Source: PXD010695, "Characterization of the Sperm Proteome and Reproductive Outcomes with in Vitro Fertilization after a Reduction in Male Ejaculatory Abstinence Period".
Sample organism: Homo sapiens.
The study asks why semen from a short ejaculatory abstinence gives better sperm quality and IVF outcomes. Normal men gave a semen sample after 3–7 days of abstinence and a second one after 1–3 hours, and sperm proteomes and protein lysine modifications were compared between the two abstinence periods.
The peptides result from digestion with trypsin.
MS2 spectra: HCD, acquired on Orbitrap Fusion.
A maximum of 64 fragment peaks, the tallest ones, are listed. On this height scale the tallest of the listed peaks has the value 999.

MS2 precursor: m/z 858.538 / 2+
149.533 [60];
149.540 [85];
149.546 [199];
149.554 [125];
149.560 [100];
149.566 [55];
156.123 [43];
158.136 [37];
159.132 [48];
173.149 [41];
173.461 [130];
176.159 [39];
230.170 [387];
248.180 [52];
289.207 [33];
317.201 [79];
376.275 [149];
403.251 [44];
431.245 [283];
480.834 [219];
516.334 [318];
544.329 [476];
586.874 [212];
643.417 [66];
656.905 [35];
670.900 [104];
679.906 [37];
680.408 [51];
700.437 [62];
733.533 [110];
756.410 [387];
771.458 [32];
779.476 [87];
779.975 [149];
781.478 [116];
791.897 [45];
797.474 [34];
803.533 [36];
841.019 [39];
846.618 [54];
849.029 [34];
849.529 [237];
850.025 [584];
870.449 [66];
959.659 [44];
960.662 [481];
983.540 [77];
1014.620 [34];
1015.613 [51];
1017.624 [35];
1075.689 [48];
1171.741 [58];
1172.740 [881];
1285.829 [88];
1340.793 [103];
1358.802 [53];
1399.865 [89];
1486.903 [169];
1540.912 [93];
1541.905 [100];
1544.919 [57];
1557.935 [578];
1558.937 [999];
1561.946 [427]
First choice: [+229.1629]-SNLPDNLK[+229.1629]K[+229.1629]
Confidence in the match: 0.99
Modifications: a TMT 6/10/11-plex tag on the N-terminus, a TMT 6/10/11-plex tag on K8 and a TMT 6/10/11-plex tag on K9 | Calculated monoisotopic mass: 1715.0550 Da | Intensity explained: 56% | Order not shown by the fragments: none
Explained peaks:
  376.275 y1
  733.533 y2
  846.618 y3
  960.662 y4
  480.834 y4²⁺
  1075.689 y5
  1172.740 y6
  586.874 y6²⁺
  1285.829 y7
  643.417 y7²⁺
  1399.865 y8
  700.437 y8²⁺
  317.201 b1
  431.245 b2
  544.329 b3
  756.410 b5
  870.449 b6
  983.540 b7
  1340.793 b8
  670.900 b8²⁺
  289.207 a1
  403.251 a2
  516.334 a3
  849.529 prec-H2O²⁺
  850.025 prec-NH3²⁺
  797.474 internal-PDNLK[+229.1629]
  230.170 intact tag